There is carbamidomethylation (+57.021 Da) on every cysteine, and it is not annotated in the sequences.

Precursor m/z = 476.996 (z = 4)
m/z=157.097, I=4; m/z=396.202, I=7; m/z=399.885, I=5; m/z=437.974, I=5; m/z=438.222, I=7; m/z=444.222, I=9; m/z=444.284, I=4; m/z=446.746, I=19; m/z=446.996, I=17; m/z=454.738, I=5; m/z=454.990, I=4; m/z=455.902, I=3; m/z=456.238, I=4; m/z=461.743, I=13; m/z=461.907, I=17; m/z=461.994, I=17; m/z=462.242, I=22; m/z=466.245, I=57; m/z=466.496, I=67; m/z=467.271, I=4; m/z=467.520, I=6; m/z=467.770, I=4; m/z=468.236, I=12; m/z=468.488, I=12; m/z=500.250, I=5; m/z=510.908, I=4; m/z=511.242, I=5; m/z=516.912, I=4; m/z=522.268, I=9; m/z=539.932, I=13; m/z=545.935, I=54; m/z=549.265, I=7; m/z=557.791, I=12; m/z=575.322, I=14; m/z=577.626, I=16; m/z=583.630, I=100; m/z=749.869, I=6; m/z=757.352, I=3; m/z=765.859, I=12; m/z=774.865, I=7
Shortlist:
1. [+43.0058]-ILHDADRIHSEMSPLK [likely, 80%]
Peaks accounted for: 157.097 b1, 396.202 y7++, 399.885 y10+++, 437.974 y15++++, 438.222 y15++++ isotope, 444.222 b11+++, 444.284 y4, 461.907 y12+++, 462.242 y12+++ isotope, 500.250 y13+++, 516.912 b13+++, 522.268 b4, 545.935 y14+++, 549.265 b14+++, 557.791 b9++, 575.322 y5, 583.630 y15+++, 749.869 y13++, 765.859 b13-H2O++, 774.865 b13++

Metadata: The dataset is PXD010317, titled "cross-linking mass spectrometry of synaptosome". Organism: Mus musculus. Conditions of this sample: run type: fraction series; strain: C57BL/6; material: hippocampus; extract: synaptosome fraction; treatment: DSSO cross-linking; fraction: SCX fraction 19. Proteins were proteolysed with trypsin. Spectra were recorded on LTQ Orbitrap Elite using CID fragmentation.